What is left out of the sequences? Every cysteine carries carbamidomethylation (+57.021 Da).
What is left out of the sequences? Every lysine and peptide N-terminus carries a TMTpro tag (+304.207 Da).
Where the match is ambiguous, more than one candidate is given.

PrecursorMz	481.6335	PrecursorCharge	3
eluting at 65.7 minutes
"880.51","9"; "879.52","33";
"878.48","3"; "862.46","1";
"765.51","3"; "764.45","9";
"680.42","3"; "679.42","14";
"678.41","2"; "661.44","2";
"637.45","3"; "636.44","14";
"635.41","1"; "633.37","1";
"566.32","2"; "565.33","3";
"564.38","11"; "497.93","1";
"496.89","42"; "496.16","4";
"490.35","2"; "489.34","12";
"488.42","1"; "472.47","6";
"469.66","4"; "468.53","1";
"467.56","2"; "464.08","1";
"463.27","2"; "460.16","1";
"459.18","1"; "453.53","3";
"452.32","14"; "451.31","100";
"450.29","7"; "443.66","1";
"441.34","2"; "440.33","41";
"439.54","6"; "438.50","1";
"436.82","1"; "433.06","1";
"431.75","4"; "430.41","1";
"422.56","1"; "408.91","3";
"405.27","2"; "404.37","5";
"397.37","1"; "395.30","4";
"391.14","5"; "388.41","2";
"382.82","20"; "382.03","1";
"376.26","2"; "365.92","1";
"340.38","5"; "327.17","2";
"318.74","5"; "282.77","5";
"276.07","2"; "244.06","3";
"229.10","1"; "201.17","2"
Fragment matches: y1 = 451.31; y2 = 564.38; y2^2 = 282.77; y3 = 679.42; y3^2 = 340.38; y4^2 = 404.37; b1 = 376.26; b2 = 489.34; b3 = 636.44; b4 = 764.45; b4^2 = 382.82; b5 = 879.52; b5^2 = 440.33; b6^2 = 496.89; y4-18^2 = 395.30; y1 iso1 = 452.32; b2 iso1 = 490.35; y2 iso1 = 565.33; b3 iso1 = 637.45; y3 iso1 = 680.42; b4 iso1 = 765.51; b5 iso1 = 880.51
Assignment: ALFQDIK (0.85); M[Oxidation]LNSLLK (0.10)
More than one sequence is compatible with the scan.
Molecular formula: C55[13C]14H113N11[15N]4O17
Theoretical neutral mass: 1441.8790 Da
Precursor mass error: -0.2 ppm
Matched intensity: 78%
Bonds covered: 6 of 6
Measured neutral mass: 1441.879 Da
Order not fixed by the main ion series: none

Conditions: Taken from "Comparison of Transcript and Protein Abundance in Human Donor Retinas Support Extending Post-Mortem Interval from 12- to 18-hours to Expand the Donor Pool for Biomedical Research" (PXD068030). Sample species: Homo sapiens. Sample details: material: retina (macular punch inferior to fovea); mixed in multiplex: post-mortem interval 12 h and 18 h, 7 donors; fraction: high pH fraction 33% acetonitrile. The digestion used trypsin. Instrument and fragmentation method: Orbitrap Eclipse, CID. Fragments were measured at unit resolution, so match them within 0.5 m/z.